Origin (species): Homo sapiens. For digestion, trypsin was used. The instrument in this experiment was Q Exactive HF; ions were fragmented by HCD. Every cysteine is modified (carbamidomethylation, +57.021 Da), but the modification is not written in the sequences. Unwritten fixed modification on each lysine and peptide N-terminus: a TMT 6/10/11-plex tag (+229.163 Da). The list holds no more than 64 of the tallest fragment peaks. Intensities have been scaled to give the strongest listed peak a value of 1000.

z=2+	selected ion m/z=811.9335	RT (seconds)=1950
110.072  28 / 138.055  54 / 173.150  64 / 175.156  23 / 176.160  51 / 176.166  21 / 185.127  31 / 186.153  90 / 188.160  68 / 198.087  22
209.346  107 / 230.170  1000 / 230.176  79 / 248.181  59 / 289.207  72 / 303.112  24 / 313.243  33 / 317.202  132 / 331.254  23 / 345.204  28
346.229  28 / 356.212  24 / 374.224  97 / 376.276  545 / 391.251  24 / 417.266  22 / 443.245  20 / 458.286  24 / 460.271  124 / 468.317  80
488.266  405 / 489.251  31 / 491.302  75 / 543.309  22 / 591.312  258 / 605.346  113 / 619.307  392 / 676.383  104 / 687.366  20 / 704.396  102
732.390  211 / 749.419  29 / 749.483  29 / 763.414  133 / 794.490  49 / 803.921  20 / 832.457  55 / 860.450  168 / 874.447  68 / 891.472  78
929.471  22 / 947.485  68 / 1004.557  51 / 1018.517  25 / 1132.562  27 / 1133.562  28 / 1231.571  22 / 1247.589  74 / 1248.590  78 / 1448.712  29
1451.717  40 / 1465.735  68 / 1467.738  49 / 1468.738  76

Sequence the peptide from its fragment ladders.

The precursor has m/z 811.9335 and charge 2+, which gives a neutral mass of 1621.852 Da.

The y series is read from the C-terminus and starts from water plus a proton (19.018):
y1 376.276: +357.258 = K(+229.16)
y2 491.302: +115.026 = D
y3 605.346: +114.044 = N
y4 676.383: +71.037 = A
y5 763.414: +87.031 = S
y6 891.472: +128.058 = Q
y7 1004.557: +113.085 = L/I
From the last y ion up to MH+: 618.30 = a stretch that the mass alone does not identify

b ladder, read from the N-terminal end, beginning with a proton (1.007):
b1 317.202: +316.195 = S with the terminal +229.16
b2 374.224: +57.022 = G
b3 488.266: +114.042 = N
b4 619.307: +131.041 = M
b5 732.390: +113.083 = L/I
b6 860.450: +128.060 = Q
b7 947.485: +87.035 = S
b8 1018.517: +71.032 = A
b9 1132.562: +114.045 = N
b10 1247.589: +115.027 = D
Whole peptide (MH+, less water) minus the last b ion: 357.26 = K(+229.16)

The matching sequence is SGNMIQSANDK, which has a calculated mass of 1621.850 Da. Caveat: nothing in these steps tells L from I.

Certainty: almost certain
What each peak is: tag ion = 230.170 | y1+ = 376.276 | b3+ = 488.266 | b4+ = 619.307 | a4+ = 591.312 | b5+ = 732.390 | b6+ = 860.450 | y5+ = 763.414 | b1+ = 317.202 | a3+ = 460.271 | y3+ = 605.346 | y4+ = 676.383 | a5+ = 704.396 | b2+ = 374.224 | y6+ = 891.472 | b10+ 13C = 1248.590 | y2+ = 491.302 | b10+ = 1247.589 | a1+ = 289.207 | b7+ = 947.485 | y6-NH3+ = 874.447 | a6+ = 832.457 | y7+ = 1004.557 | b9+ 13C = 1133.562 | a2+ = 346.229 | b9+ = 1132.562 | b8+ = 1018.517 | int(GNM) = 303.112 | b2-H2O+ = 356.212 | b7-H2O+ = 929.471